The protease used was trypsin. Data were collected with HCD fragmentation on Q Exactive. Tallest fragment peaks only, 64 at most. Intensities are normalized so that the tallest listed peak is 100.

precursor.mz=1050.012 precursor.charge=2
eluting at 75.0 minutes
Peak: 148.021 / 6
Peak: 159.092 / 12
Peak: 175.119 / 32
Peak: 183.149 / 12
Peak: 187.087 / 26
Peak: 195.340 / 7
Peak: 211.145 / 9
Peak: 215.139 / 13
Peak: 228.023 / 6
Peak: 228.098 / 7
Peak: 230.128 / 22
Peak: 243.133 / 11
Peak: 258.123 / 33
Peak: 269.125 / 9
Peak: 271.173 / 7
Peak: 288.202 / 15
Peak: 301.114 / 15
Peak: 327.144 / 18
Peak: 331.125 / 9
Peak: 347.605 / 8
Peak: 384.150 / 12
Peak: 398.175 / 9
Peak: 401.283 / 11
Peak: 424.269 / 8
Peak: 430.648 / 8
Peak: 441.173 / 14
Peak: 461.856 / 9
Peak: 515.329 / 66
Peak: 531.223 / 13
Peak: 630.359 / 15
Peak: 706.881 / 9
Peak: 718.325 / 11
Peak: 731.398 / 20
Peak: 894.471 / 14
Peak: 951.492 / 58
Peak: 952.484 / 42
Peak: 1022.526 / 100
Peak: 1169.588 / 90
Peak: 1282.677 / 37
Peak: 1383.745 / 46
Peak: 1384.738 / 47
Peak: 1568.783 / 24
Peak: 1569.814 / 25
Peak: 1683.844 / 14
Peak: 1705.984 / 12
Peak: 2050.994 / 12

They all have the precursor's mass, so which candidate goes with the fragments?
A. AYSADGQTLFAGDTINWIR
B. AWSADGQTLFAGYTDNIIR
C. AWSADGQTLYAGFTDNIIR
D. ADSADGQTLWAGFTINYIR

B; AWSADGQTLFAGYTDNIIR.

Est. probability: 0.99
Identified fragments:
mz,ion
159.092,imm(W)
175.119,y1
215.139,int TL
230.128,a2
258.123,b2
271.173,y2-NH3
288.202,y2
301.114,int DGQ
327.144,b3-H2O
331.125,int TDN
398.175,b4-H2O
401.283,y3
515.329,y4
531.223,b5
630.359,y5
731.398,y6
894.471,y7
951.492,y8
1022.526,y9
1169.588,y10
1282.677,y11
1383.745,y12
1384.738,y12 isotope
1568.783,y14
1683.844,y15